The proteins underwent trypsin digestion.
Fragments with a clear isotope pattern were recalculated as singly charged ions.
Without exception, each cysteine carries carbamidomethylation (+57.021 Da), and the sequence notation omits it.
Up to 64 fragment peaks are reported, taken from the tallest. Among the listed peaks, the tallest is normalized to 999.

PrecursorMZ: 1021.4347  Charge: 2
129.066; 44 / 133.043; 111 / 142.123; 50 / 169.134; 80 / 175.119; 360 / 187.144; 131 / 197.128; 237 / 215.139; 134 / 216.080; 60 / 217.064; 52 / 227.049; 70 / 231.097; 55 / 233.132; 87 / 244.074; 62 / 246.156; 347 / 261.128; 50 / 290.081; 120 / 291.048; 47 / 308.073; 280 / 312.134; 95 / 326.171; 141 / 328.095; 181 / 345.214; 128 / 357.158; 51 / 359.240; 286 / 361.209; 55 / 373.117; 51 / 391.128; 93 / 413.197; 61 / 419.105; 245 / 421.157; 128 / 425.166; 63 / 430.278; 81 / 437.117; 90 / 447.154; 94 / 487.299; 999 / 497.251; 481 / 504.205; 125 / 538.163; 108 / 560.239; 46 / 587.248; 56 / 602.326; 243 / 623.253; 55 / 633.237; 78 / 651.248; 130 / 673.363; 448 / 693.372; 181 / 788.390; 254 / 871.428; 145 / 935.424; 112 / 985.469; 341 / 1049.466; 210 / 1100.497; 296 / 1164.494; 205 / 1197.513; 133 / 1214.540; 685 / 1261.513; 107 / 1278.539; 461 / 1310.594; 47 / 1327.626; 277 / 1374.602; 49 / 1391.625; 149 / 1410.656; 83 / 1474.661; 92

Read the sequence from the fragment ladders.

In neutral form, the 2+ precursor at m/z 1021.4347 has a mass of 2040.855 Da.

For the y series, read from the C-terminus and start from water plus a proton (19.018):
y1 175.119: +156.101 = R
y2 246.156: +71.037 = A
y3 359.240: +113.084 = L/I
y4 430.278: +71.038 = A
y5 487.299: +57.021 = G
y6 602.326: +115.027 = D
y7 673.363: +71.037 = A
y8 788.390: +115.027 = D
y9 935.424: +147.034 = M(+15.99)
y10 1049.466: +114.042 = N
y11 1164.494: +115.028 = D
y12 1278.539: +114.045 = N
y13 1391.625: +113.086 = L/I
Subtract the last y ion from the whole peptide (MH+): 650.24 = unidentified residues

b ions, from the N-terminus, starting at a proton (1.007):
b2 215.139: +214.132 = a gap (could be L/I + T, in either order)
b? 651.248: +436.109 = unidentified residues

Sequence with mass gaps: (214.132 Da)(436.109 Da)LNDNM[+15.9949]DADGALAR. Any L could be I.

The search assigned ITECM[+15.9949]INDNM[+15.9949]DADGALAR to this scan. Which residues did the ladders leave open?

- IT: calculated 214.132, observed 214.132
- EC[+57.0215]M[+15.9949]: calculated 436.109, observed 436.109
The peptide's calculated mass is 2040.855 Da.

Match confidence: almost certain, 99%
Ion assignments: {"int(GA)": 129.066, "C(cam) immonium": 133.043, "y1": 175.119, "a2": 187.144, "b2-H2O": 197.128, "b2": 215.139, "int(TE)": 231.097, "int(M[+15.9949]I-CO)": 233.132, "y2": 246.156, "int(M[+15.9949]I)": 261.128, "int(EC)": 290.081, "int(CM[+15.9949])": 308.073, "b3-H2O": 326.171, "y3": 359.240, "int(TEC-H2O)": 373.117, "int(TEC)": 391.128, "int(ECM[+15.9949]-H2O)": 419.105, "int(CM[+15.9949]I)": 421.157, "y4": 430.278, "int(ECM[+15.9949])": 437.117, "y5": 487.299, "int(TECM[+15.9949])": 538.163, "b5-CH4SO": 587.248, "y6": 602.326, "a5": 623.253, "b5-H2O": 633.237, "b5": 651.248, "y7": 673.363, "y8": 788.390, "y9-CH4SO": 871.428, "y9": 935.424, "y10-CH4SO": 985.469, "y10": 1049.466, "y11-CH4SO": 1100.497, "y11": 1164.494, "y12-CH4SO": 1214.540, "y12-NH3": 1261.513, "y12": 1278.539, "y13-CH4SO": 1327.626, "y13-NH3": 1374.602, "y13": 1391.625, "y14-CH4SO": 1474.661}